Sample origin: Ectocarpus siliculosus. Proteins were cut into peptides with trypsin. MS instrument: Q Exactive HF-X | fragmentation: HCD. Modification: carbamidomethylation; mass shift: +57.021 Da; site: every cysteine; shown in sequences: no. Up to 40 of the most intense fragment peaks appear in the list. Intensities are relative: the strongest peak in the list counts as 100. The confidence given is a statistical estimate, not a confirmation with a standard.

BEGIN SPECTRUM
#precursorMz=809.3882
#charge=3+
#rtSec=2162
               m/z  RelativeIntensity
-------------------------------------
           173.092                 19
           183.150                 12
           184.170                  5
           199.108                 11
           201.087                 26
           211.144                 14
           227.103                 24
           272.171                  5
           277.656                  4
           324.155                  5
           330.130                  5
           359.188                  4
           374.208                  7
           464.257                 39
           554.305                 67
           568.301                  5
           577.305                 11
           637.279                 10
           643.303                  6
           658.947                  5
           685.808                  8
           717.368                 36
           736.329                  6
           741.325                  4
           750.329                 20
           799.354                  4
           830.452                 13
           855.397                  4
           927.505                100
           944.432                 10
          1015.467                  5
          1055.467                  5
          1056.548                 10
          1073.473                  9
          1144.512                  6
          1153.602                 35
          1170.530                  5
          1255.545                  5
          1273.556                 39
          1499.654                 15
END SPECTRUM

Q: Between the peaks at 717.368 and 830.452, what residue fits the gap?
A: Subtraction gives 113.084, which matches the residue mass of leucine or isoleucine (L/I) (113.084).

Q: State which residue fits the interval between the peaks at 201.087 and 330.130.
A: Measured gap 129.043 versus residue mass 129.043: a match to glutamate (E).

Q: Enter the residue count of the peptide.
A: A total of 22 residues.

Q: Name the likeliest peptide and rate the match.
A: AEEGGKAKEDEEPEPLYPNAPR
Probability correct: 99%
Next best: none

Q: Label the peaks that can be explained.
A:
173.092 → a2
183.150 → internal PL-CO
199.108 → internal EP-CO
201.087 → b2
211.144 → internal PL
227.103 → internal EP
272.171 → y2
277.656 → y5++
324.155 → internal PEP
330.130 → b3
359.188 → y6++
374.208 → internal PLY
464.257 → y8++
554.305 → y5
568.301 → y10-H2O++
577.305 → y10++
637.279 → b12++
643.303 → b7
685.808 → b13++
717.368 → y6
741.325 → b14-H2O++
750.329 → b14++
830.452 → y7
855.397 → b16++
927.505 → y8
1015.467 → b10
1056.548 → y9
1144.512 → b11
1153.602 → y10
1255.545 → b12-H2O
1273.556 → b12
1499.654 → b14

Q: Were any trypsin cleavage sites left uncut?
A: No cut occurred after K6 and K8, so the count is 2.

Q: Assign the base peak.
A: Peak at m/z 927.505, assigned y8: the last 8 residues (PLYPNAPR), charge 1+.

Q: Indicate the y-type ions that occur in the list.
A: y2, y5, y6, y7, y8, y9 and y10.